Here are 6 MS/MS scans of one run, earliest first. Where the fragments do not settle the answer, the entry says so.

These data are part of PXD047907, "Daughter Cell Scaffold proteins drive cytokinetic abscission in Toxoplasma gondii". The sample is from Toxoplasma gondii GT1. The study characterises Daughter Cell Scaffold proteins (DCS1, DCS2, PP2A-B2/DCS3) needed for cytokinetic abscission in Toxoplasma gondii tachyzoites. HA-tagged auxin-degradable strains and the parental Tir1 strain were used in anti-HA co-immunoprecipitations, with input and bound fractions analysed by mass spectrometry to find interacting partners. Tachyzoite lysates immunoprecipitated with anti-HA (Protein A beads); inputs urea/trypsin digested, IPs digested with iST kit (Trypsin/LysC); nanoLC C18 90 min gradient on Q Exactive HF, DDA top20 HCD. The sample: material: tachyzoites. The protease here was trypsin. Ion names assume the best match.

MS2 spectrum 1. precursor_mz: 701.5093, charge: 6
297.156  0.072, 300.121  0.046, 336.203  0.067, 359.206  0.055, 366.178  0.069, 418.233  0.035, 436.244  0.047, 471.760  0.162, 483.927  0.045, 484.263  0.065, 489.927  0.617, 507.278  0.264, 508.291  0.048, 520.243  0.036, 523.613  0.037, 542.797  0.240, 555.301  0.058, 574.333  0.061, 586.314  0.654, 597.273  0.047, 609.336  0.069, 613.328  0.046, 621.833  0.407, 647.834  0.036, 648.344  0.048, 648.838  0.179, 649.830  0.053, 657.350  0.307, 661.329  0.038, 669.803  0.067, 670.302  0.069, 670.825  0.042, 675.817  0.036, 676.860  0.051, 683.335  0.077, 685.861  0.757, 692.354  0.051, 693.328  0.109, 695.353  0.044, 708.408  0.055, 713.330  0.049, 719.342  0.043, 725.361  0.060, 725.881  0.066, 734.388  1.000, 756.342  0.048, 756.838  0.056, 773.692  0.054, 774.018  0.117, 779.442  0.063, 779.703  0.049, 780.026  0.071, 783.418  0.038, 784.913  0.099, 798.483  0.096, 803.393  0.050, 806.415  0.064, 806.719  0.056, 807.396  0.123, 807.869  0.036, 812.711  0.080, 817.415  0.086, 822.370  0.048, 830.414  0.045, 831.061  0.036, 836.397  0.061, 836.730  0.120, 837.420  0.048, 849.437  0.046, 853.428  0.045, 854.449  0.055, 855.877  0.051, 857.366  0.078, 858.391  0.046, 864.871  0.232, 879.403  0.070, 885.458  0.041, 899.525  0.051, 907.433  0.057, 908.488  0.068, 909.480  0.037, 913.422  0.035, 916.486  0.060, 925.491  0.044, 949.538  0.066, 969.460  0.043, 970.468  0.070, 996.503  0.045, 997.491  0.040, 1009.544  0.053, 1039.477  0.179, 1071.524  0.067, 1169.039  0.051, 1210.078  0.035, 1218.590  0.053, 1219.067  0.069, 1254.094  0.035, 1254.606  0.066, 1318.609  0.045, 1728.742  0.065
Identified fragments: none
Best hit: no reliable match

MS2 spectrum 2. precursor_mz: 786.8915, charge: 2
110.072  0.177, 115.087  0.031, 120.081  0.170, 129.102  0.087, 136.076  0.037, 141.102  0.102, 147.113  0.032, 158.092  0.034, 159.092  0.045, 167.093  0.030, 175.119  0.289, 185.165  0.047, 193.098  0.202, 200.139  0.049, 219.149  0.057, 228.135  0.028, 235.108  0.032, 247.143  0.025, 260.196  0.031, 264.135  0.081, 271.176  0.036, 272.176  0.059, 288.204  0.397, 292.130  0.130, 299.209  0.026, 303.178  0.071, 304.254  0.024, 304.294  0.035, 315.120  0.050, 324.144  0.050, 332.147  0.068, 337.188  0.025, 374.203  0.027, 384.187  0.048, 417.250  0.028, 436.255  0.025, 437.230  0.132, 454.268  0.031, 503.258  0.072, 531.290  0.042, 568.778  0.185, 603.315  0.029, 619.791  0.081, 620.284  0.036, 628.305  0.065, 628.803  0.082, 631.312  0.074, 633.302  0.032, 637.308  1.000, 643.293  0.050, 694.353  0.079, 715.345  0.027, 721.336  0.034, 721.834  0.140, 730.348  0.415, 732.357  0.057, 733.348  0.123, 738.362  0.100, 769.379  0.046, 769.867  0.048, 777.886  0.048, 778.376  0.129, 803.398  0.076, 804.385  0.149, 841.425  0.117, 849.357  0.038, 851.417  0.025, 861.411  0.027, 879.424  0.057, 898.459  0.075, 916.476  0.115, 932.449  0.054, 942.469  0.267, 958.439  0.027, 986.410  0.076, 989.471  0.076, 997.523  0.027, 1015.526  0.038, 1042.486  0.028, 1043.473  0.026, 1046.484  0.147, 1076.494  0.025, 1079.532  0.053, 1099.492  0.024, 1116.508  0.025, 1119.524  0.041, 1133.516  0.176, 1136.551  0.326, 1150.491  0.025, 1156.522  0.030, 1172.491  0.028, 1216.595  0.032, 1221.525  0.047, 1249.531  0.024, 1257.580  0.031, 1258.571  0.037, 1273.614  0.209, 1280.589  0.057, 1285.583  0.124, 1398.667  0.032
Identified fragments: none
Best hit: unassigned

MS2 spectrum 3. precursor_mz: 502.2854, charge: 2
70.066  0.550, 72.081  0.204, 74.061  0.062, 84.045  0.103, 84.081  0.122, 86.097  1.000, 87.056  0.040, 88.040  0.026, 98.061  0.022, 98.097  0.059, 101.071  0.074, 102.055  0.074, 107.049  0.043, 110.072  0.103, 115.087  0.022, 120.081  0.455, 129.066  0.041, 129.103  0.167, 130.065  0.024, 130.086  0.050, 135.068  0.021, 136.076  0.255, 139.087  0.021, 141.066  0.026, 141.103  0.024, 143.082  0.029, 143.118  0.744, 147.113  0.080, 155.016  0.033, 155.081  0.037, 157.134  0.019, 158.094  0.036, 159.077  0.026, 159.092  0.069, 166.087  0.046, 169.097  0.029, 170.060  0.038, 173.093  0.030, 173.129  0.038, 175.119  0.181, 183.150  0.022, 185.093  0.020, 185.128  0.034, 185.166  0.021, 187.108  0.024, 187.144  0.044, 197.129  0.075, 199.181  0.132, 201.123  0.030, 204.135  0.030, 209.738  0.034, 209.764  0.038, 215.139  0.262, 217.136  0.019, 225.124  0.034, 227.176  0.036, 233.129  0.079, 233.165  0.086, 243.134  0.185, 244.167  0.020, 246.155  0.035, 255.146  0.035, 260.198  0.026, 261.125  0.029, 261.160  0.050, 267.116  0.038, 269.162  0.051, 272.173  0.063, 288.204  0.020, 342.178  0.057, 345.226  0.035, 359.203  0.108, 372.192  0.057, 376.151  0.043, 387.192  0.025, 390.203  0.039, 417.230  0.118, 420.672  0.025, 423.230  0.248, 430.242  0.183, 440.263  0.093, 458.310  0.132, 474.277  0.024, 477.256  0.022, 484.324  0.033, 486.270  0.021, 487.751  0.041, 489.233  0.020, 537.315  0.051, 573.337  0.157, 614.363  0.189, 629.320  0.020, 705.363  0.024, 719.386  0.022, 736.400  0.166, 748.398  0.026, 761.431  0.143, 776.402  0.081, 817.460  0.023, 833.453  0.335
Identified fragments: [(70.07, "immonium P"), (84.05, "immonium E-H2O"), (86.10, "immonium L/I"), (102.06, "a1"), (120.08, "immonium F"), (158.09, "y1-NH3"), (175.12, "y1"), (215.14, "a2"), (225.12, "b2-H2O"), (243.13, "b2"), (342.18, "y3-NH3"), (359.20, "y3"), (372.19, "b3-H2O"), (390.20, "b3"), (430.24, "y4"), (614.36, "y6"), (761.43, "y7")]
Best hit: ELFLAAPSR
Confidence: tentative
Alternative assignments: nothing close

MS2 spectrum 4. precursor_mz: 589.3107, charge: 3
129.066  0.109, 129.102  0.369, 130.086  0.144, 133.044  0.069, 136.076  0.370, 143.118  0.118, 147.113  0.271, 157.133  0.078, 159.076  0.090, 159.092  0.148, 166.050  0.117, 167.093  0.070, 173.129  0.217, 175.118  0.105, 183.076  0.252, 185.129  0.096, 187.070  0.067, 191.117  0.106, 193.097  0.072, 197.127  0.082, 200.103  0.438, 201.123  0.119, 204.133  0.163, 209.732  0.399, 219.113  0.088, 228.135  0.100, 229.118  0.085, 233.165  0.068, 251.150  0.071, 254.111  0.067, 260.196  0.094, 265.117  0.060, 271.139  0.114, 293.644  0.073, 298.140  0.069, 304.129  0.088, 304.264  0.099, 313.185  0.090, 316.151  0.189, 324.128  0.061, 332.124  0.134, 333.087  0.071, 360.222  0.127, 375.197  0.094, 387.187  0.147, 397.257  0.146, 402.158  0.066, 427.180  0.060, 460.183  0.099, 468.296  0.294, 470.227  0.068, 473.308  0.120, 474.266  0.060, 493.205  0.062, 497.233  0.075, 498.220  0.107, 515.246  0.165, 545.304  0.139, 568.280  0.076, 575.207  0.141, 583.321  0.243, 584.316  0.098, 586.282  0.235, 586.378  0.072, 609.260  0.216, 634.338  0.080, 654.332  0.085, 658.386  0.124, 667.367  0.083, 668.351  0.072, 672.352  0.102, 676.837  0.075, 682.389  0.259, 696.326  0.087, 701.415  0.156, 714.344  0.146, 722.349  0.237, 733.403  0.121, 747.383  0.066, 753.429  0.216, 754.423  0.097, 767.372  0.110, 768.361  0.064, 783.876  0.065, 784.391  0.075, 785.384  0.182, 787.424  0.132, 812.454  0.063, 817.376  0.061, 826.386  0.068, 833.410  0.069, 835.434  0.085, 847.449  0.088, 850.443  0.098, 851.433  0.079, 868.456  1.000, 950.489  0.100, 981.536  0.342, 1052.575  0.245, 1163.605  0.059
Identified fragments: [(129.10, "y1-H2O"), (130.09, "y1-NH3"), (147.11, "y1"), (183.08, "b2-NH3"), (200.10, "b2"), (260.20, "y2"), (271.14, "internal AQA"), (298.14, "internal SDL-H2O"), (313.19, "internal LAQ"), (316.15, "internal SDL"), (324.13, "internal DAH"), (387.19, "internal SDLA"), (397.26, "y3"), (402.16, "b4"), (468.30, "y4"), (497.23, "b5-H2O"), (498.22, "b5-NH3"), (515.25, "b5"), (568.28, "b6-H2O"), (583.32, "y5"), (586.28, "b6"), (682.39, "y6"), (696.33, "b7-H2O"), (714.34, "b7"), (753.43, "y7"), (767.37, "b8-H2O"), (768.36, "b8-NH3"), (785.38, "b8"), (847.45, "y16^2"), (850.44, "y8-NH3")]
Best hit: AQSDLAQALNAVDAHLK isolated at M+1
Confidence: good
Alternative assignments: nothing close
Explained intensity: 36%
Order not shown by the fragments: S3-D4, L9-N10

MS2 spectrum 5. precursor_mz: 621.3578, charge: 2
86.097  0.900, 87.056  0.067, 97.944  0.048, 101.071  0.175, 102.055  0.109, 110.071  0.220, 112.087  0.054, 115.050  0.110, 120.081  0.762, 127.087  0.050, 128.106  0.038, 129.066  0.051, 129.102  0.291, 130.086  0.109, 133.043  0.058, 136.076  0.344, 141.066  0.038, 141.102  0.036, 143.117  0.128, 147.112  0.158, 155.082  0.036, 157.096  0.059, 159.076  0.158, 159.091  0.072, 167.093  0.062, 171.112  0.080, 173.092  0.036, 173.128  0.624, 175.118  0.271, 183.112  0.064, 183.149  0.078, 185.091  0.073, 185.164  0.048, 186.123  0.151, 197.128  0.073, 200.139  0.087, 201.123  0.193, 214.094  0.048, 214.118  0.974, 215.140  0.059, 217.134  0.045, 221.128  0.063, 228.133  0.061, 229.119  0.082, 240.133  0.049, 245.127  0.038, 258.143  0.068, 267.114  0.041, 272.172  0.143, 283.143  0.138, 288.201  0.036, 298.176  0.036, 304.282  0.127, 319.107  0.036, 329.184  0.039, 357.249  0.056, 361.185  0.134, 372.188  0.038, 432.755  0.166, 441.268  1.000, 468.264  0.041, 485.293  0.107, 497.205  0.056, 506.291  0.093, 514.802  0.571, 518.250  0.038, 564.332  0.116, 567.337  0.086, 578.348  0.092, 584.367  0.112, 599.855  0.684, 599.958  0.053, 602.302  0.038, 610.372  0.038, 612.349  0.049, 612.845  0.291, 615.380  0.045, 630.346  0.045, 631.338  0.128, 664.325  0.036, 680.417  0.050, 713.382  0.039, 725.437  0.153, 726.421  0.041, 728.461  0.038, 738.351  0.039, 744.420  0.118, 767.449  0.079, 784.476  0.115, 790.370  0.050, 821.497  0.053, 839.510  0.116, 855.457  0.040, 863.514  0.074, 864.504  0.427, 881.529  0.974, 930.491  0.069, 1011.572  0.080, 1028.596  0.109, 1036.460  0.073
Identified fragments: none
Best hit: no peptide assigned

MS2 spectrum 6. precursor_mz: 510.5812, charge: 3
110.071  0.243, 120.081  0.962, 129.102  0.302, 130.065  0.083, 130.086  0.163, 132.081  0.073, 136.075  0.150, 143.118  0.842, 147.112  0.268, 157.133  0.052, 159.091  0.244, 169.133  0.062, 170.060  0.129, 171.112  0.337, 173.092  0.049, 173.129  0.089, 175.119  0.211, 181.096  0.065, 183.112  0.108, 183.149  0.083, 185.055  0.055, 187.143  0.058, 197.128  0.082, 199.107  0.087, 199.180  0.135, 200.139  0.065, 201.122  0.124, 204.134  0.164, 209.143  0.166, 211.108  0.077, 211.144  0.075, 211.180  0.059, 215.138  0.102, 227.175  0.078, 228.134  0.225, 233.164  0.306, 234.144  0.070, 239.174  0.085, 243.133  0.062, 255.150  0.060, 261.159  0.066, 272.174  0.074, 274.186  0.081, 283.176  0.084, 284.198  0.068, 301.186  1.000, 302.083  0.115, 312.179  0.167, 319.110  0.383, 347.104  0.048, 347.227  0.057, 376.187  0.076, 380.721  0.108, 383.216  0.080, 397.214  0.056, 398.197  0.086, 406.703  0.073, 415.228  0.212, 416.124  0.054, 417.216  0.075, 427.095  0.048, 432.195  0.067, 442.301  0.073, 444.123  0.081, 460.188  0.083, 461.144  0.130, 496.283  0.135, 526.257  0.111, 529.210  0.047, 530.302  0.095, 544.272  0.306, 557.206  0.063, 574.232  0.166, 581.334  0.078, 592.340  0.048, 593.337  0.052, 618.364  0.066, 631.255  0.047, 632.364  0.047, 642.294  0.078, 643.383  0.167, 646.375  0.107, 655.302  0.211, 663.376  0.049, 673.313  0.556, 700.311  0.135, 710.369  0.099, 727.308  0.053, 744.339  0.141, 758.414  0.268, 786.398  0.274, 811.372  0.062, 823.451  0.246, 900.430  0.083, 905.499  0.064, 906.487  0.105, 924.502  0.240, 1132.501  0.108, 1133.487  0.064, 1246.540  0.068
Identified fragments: none
Best hit: no reliable match